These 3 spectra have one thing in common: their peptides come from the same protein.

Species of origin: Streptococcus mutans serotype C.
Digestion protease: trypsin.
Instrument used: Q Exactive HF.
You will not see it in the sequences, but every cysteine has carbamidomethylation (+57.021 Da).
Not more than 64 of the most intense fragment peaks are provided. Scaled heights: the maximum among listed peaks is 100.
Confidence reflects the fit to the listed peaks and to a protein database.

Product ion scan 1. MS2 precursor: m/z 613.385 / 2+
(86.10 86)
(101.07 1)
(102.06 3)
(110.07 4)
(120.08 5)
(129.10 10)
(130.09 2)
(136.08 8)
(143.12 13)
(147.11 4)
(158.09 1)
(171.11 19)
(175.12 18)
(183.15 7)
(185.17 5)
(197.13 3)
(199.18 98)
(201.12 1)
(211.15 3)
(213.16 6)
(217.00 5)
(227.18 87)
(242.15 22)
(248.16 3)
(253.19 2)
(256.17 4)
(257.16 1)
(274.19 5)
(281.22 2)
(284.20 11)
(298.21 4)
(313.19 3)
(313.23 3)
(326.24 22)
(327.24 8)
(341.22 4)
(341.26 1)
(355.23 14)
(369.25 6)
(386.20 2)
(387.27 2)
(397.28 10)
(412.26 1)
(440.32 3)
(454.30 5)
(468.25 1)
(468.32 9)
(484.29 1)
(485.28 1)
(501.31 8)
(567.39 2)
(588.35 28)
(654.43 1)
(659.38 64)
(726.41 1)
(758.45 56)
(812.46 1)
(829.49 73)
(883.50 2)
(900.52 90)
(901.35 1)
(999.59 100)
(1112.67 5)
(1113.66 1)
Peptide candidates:
1. IIVAAVASNLVR (prob. 99%)
Peak identities: 175.12 (y1), 274.19 (y2), 387.27 (y3), 501.31 (y4), 588.35 (y5), 659.38 (y6), 758.45 (y7), 829.49 (y8), 900.52 (y9), 999.59 (y10), 1112.67 (y11), 227.18 (b2), 326.24 (b3), 397.28 (b4), 468.32 (b5), 567.39 (b6), 158.09 (y1-NH3), 257.16 (y2-NH3), 484.29 (y4-NH3), 812.46 (y8-NH3), 883.50 (y9-NH3), 199.18 (a2), 440.32 (a5), 143.12 (int VA-CO), 171.11 (int VA), 185.17 (int IV-CO), 213.16 (int IV), 242.15 (int VAA), 284.20 (int IVA), 313.19 (int AAVA), 341.22 (int VAAV), 355.23 (int IVAA), 386.20 (int ASNL), 86.10 (immonium L/I)

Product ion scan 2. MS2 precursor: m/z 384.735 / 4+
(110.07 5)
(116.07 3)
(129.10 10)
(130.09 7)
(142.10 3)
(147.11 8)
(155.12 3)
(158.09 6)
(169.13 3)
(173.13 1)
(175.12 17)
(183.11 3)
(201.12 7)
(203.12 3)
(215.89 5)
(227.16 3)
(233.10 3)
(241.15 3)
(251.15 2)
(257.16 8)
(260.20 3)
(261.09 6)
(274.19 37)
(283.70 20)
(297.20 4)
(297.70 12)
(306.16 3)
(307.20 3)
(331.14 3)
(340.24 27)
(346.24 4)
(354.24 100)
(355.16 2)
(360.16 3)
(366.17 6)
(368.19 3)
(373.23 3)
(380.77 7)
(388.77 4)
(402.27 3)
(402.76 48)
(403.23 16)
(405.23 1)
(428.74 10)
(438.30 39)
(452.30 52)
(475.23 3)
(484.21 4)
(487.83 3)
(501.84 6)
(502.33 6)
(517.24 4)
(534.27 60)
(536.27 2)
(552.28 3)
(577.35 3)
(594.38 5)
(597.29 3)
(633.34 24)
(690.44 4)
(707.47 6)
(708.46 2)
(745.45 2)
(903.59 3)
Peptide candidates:
1. RRPAILPVVMEVR (prob. 99%)
Peak identities: 175.12 (y1), 274.19 (y2), 403.23 (y3), 534.27 (y4), 633.34 (y5), 241.15 (b4²⁺), 594.38 (b5), 297.70 (b5²⁺), 707.47 (b6), 354.24 (b6²⁺), 402.76 (b7²⁺), 903.59 (b8), 452.30 (b8²⁺), 501.84 (b9²⁺), 158.09 (y1-NH3), 257.16 (y2-NH3), 517.24 (y4-NH3), 577.35 (b5-NH3), 690.44 (b6-NH3), 233.10 (int ME-CO), 261.09 (int ME), 360.16 (int VME)

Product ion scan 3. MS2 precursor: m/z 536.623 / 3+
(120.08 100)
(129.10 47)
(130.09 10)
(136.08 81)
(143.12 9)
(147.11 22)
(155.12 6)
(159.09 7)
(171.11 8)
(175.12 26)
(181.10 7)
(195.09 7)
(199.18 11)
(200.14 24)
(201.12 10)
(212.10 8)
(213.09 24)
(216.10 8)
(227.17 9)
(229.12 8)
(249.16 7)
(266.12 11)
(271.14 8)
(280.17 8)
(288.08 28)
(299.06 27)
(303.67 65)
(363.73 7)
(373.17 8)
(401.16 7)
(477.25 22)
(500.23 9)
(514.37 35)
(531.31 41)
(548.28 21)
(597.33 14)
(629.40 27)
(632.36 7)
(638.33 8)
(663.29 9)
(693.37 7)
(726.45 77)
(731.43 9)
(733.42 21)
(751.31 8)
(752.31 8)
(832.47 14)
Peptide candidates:
1. DGDLVYIVTTPTVSK (prob. 99%)
Peak identities: 147.11 (y1), 531.31 (y5), 632.36 (y6), 733.42 (y7), 832.47 (y8), 288.08 (b3), 401.16 (b4), 500.23 (b5), 663.29 (b6), 129.10 (y1-H2O), 130.09 (y1-NH3), 373.17 (a4), 136.08 (immonium Y)

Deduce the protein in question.
Ribonuclease J (rnj, A0AAX1K353).

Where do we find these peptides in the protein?
IIVAAVASNLVR (223-234), DGDLVYIVTTPTVSK (321-335), RRPAILPVVMEVR (542-554).

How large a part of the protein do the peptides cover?
40 of 554 residues covered (7%).